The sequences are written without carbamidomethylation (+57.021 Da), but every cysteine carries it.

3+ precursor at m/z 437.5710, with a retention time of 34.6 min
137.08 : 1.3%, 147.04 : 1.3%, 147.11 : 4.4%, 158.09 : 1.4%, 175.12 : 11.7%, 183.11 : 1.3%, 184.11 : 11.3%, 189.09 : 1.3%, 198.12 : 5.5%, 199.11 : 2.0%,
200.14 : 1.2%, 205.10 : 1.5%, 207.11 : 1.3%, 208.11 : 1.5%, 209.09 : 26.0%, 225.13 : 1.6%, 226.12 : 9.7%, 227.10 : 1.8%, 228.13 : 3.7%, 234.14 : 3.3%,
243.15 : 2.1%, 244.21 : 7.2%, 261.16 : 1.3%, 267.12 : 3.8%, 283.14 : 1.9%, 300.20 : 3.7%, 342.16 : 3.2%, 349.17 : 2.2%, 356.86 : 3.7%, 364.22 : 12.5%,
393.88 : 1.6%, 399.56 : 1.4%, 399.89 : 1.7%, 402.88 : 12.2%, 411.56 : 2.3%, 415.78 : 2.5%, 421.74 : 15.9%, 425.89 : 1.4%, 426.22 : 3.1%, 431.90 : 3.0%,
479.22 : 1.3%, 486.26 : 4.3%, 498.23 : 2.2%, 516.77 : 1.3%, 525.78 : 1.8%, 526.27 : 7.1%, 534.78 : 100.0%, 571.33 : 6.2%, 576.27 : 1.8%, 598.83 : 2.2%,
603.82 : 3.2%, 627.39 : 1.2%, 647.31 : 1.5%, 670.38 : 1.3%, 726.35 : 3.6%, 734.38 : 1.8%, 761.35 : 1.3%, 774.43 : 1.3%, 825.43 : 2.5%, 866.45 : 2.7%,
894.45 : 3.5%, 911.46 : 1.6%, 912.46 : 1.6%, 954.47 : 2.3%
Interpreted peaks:
175.12,y1
571.33,y4
364.22,y5²⁺
421.74,y6²⁺
486.26,y7²⁺
534.78,y8²⁺
356.86,y8³⁺
598.83,y9²⁺
399.56,y9³⁺
243.15,b2
158.09,y1-NH3
825.43,y6-NH3
954.47,y7-NH3
525.78,y8-H2O²⁺
526.27,y8-NH3²⁺
225.13,b2-H2O
226.12,b2-NH3
431.90,parent-NH3³⁺
199.11,int PE-CO
209.09,int PE-H2O
227.10,int PE
498.23,int PEDR
399.89,y9³⁺+i
Possible identities:
* NKPEDRPWLR (very high, 99%)
Elemental formula: C58H91N19O16 | Precursor error: +1.6 ppm | Share of listed intensity explained: 66% | Backbone bonds with an ion: 7 of 9 | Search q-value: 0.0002 | Observed mass: 1309.691 Da

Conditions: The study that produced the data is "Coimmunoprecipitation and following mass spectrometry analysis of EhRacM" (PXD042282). Sample from Entamoeba histolytica HM-1:IMSS. Experimental condition: strain: HM-1:IMSS; material: trophozoites; genotype: empty vector (pEhEx-HA mock); treatment: DSP crosslinking; medium: BIS medium; extract: anti-HA co-immunoprecipitation eluate. Digestion of the proteins employed trypsin. Source instrument: Orbitrap Fusion Lumos.